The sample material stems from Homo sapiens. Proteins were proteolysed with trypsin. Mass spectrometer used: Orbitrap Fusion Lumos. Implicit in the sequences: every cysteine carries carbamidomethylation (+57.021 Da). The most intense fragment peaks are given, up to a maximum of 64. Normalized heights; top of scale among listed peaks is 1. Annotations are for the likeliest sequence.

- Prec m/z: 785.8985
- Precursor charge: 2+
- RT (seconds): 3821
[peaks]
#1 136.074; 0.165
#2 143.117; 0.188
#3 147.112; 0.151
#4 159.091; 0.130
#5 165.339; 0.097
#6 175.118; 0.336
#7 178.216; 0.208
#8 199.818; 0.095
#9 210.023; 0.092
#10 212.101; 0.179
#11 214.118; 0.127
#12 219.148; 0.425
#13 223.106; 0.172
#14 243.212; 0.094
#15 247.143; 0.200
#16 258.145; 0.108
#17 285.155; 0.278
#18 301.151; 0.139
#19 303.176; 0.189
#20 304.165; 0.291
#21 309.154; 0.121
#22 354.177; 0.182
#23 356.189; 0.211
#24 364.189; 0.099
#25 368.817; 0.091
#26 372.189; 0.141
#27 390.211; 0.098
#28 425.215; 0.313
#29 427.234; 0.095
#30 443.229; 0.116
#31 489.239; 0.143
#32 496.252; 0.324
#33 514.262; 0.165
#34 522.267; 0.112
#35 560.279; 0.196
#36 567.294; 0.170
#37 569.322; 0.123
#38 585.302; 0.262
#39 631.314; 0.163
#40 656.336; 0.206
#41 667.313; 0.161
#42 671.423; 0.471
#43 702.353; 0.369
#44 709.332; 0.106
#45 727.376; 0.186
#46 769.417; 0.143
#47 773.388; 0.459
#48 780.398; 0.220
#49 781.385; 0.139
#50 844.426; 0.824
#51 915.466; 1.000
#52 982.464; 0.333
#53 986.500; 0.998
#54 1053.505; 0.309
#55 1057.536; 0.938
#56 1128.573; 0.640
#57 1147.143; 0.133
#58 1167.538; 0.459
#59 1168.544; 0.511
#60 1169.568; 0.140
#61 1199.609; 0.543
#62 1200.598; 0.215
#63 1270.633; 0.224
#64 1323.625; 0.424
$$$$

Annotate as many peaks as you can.
175.118: y1 +R, 303.176: y3 +GA, 489.239: y5 +GE, 560.279: y6 +A, 631.314: y7 +A, 702.353: y8 +A, 773.388: y9 +A, 844.426: y10 +A, 915.466: y11 +A, 986.500: y12 +A, 1057.536: y13 +A, 1128.573: y14 +A, 1199.609: y15 +A, 301.151: b4, 372.189: b5 +A, 443.229: b6 +A, 514.262: b7 +A, 585.302: b8 +A, 656.336: b9 +A, 727.376: b10 +A, 212.101: b3-H2O, 354.177: b5-H2O, 425.215: b6-H2O, 496.252: b7-H2O, 567.294: b8-H2O, 780.398: b11-H2O, 214.118: internal AAA, 285.155: internal AAAA

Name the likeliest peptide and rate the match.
{"GTAAAAAAAAAAAAAGEGAR": 0.99}
Looks chimeric with: FVGVNASDINYSAGR, 2+, precursor 785.39. Ions: 247.143: b2, 304.165: b3, 390.211: y4, 667.313: y6, 1167.538: y11, 1323.625: y13